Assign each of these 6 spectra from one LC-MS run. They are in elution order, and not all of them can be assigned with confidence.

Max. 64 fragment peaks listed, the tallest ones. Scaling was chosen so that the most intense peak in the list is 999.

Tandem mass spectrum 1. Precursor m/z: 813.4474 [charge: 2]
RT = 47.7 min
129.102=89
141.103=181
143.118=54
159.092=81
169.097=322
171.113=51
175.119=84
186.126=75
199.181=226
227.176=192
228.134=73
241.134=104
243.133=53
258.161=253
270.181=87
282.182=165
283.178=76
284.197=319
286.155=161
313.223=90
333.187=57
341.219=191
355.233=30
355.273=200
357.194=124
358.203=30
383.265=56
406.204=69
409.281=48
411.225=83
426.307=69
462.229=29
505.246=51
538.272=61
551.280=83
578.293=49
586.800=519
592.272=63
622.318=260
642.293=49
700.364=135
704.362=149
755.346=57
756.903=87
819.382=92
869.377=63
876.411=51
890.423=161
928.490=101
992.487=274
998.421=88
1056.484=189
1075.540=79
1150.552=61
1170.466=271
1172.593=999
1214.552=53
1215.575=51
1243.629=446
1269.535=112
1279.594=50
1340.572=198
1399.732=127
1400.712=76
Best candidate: ILGVAPK(+57.02)ADLEETGR, 75%; or anything else, 25%
Assignments: 141.103 int AP-CO; 143.118 int LG-CO; 169.097 int AP; 171.113 int LG; 175.119 y1; 199.181 a2; 227.176 b2; 228.134 int GVA; 243.133 int LE; 270.181 int LGV; 283.178 int PK(+57.02); 284.197 b3; 333.187 y3; 341.219 int LGVA; 355.273 a4; 383.265 b4; 462.229 y4; 538.272 y9(2+); 586.800 y10(2+); 622.318 y11(2+); 700.364 y13(2+); 704.362 y6; 756.903 y14(2+); 819.382 y7; 890.423 y8; 1075.540 y9; 1172.593 y10; 1243.629 y11

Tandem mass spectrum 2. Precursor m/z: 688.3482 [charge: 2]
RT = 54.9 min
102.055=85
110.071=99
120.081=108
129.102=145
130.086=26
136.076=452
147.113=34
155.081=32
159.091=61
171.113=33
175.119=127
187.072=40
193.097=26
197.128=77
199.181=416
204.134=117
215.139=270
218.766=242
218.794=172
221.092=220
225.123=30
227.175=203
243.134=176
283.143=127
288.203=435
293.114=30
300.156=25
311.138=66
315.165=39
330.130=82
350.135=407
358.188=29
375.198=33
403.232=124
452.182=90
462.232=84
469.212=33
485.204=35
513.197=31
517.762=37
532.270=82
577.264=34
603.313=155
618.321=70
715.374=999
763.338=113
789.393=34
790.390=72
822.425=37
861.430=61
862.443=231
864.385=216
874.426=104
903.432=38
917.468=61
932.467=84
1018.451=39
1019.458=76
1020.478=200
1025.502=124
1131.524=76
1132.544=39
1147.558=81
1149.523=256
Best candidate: ILEGVTWDEASR, 99%
Formula: C60H94N16O21
Precursor mass error: +2.8 ppm
Intensity explained: 25%
Assignments: 102.055 imm. E; 159.091 imm. W; 175.119 y1; 199.181 a2; 227.175 b2; 300.156 int LEG; 462.232 y4; 577.264 y5; 763.338 y6; 864.385 y7; 1020.478 y9; 1025.502 b9-H2O; 1131.524 y10-H2O; 1149.523 y10

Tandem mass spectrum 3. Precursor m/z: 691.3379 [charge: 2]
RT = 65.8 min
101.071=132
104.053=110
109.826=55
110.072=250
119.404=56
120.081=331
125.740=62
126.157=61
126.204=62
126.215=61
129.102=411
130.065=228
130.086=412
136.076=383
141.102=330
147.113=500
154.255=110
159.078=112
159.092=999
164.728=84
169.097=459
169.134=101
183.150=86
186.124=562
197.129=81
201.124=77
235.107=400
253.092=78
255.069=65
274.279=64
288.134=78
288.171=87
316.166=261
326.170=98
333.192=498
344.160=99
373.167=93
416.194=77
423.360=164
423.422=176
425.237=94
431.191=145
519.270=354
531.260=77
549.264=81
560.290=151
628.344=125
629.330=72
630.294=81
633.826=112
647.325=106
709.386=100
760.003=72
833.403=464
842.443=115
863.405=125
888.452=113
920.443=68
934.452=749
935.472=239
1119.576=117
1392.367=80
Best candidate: DFK(+57.02)TWQWWK, 75%; or anything else, 25%
Assignments: 101.071 imm. Q; 120.081 imm. F; 129.102 y1-H2O; 130.086 y1-NH3; 147.113 y1; 159.092 imm. W; 235.107 a2; 288.134 int TW; 316.166 y2-NH3; 333.192 y2; 373.167 int WW; 416.194 int TWQ; 431.191 b3-NH3; 519.270 y3; 531.260 b4-H2O; 549.264 b4; 560.290 y7(2+); 630.294 y4-NH3; 633.826 y8(2+); 647.325 y4; 833.403 y5; 863.405 b6; 934.452 y6; 1119.576 y7

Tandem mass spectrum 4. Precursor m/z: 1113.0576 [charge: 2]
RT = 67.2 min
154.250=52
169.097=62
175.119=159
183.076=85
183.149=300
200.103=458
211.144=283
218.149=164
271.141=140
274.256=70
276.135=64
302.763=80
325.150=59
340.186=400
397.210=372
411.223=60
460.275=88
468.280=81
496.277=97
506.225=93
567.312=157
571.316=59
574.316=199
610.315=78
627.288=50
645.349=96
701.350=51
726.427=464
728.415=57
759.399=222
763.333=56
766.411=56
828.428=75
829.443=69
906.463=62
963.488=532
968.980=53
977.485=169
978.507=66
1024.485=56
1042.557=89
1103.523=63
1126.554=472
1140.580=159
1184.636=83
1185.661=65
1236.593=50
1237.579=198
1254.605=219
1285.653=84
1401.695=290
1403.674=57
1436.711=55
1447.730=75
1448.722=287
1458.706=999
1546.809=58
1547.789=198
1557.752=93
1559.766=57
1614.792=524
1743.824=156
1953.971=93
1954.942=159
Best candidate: AQAPLEGVGFQYGFNANELAK with an M+1 precursor, 99%
Formula: C101H150N26O31
Intensity explained: 69%
Assignments: 169.097 int AP; 183.076 b2-NH3; 183.149 int PL-CO; 200.103 b2; 211.144 int PL; 218.149 y2; 271.141 b3; 276.135 int FQ; 340.186 int PLE; 397.210 int PLEG; 411.223 int APLE; 460.275 y4; 496.277 int PLEGV; 574.316 y5; 610.315 b6; 645.349 y6; 701.350 y12(2+); 759.399 y7; 766.411 b8; 906.463 y8; 963.488 y9; 968.980 y18-NH3(2+); 977.485 y18(2+); 1126.554 y10; 1236.593 y11-H2O; 1237.579 y11-NH3; 1254.605 y11; 1401.695 y12; 1458.706 y13; 1557.752 y14; 1614.792 y15; 1743.824 y16; 1953.971 y18

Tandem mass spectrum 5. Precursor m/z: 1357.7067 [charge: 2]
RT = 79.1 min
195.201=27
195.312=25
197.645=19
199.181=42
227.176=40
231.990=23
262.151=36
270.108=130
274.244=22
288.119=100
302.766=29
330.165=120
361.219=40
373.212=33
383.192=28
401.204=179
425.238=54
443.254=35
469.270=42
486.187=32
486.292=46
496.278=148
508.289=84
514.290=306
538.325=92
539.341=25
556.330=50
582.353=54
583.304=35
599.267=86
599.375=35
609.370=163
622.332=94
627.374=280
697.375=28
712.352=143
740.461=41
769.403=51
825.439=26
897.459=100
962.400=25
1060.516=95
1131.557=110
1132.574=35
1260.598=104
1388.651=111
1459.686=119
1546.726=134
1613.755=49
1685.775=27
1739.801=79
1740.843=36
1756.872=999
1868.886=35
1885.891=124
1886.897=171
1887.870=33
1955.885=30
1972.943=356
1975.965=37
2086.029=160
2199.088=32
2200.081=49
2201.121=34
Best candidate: ASEILLLSEPLSAQEAYQFNFVSR with an M+2 precursor, 99%
Formula: C123H190N30O39
Intensity explained: 80%
Assignments: 199.181 int IL-CO; 227.176 int IL; 262.151 y2; 270.108 b3-H2O; 288.119 b3; 330.165 int SEI; 361.219 y3; 383.192 b4-H2O; 401.204 b4; 443.254 int SEIL; 486.292 a5; 496.278 b5-H2O; 508.289 y4; 514.290 b5; 599.375 a6; 609.370 b6-H2O; 622.332 y5; 627.374 b6; 740.461 b7; 769.403 y6; 897.459 y7; 1060.516 y8; 1131.557 y9; 1260.598 y10; 1388.651 y11; 1459.686 y12; 1546.726 y13; 1756.872 y15; 1868.886 y16-NH3; 1885.891 y16; 1886.897 y16 iso1; 1955.885 y17-NH3; 1972.943 y17; 2086.029 y18; 2199.088 y19; 2200.081 y19 iso1

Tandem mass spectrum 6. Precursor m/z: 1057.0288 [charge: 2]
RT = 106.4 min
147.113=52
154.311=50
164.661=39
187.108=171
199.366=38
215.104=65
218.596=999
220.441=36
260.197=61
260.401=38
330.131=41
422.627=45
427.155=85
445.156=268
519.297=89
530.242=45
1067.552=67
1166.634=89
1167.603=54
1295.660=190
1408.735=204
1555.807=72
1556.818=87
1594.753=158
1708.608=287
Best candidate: DVDDIFLEVVQAIDC(+57.02)VLK plus a sodium ion in place of a proton (+21.982 Da), site not determined, 90%
Assignments: 147.113 y1; 187.108 a2; 215.104 b2; 260.197 y2; 330.131 b3; 445.156 b4; 519.297 y4; 1067.552 y9; 1166.634 y10; 1295.660 y11; 1408.735 y12; 1555.807 y13; 1556.818 y13 iso1; 1594.753 b14

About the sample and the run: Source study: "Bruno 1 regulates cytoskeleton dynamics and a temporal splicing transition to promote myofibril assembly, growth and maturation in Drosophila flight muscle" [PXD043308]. Sample species: Drosophila melanogaster. Conditions of this sample: material: flight muscle. Digest: trypsin. Tandem mass spectra were obtained on Q Exactive HF by means of HCD fragmentation.